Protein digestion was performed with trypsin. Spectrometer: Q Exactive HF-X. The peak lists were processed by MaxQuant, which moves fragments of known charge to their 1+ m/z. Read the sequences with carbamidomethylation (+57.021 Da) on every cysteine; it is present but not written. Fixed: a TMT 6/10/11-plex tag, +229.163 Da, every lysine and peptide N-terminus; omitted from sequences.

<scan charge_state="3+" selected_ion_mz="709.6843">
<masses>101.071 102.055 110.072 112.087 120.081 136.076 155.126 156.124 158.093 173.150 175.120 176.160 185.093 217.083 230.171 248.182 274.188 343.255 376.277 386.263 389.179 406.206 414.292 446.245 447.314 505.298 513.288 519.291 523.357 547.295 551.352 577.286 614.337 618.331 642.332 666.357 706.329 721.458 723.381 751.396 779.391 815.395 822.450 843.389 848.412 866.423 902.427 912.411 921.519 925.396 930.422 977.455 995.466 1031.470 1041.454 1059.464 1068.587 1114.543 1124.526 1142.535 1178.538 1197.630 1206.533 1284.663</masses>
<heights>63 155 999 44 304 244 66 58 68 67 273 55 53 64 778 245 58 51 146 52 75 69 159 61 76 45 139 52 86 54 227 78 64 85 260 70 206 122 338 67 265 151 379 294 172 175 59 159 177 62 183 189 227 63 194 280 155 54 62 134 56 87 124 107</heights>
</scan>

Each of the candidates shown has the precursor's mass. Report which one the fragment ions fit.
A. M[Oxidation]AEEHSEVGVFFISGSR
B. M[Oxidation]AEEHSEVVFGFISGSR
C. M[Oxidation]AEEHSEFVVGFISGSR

C, M[Oxidation]AEEHSEFVVGFISGSR. b and y ions matched in the spectrum: 12 for A, 13 for B and 16 for C.

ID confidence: 0.99
Ions assigned: 102.055 = imm E; 110.072 = imm H; 112.087 = imm R-NH3; 120.081 = imm F; 158.093 = y1-NH3; 175.120 = y1; 217.083 = internal SE; 230.171 = tag ion; 389.179 = y4-NH3; 406.206 = y4; 513.288 = b3-CH4SO; 519.291 = y5; 577.286 = b3; 642.332 = b4-CH4SO; 666.357 = y6; 706.329 = b4; 723.381 = y7; 779.391 = b5-CH4SO; 815.395 = a5; 822.450 = y8; 843.389 = b5; 866.423 = b6-CH4SO; 902.427 = a6; 912.411 = b6-H2O; 921.519 = y9; 930.422 = b6; 995.466 = b7-CH4SO; 1031.470 = a7; 1041.454 = b7-H2O; 1059.464 = b7; 1068.587 = y10; 1142.535 = b8-CH4SO; 1178.538 = a8; 1197.630 = y11; 1206.533 = b8; 1284.663 = y12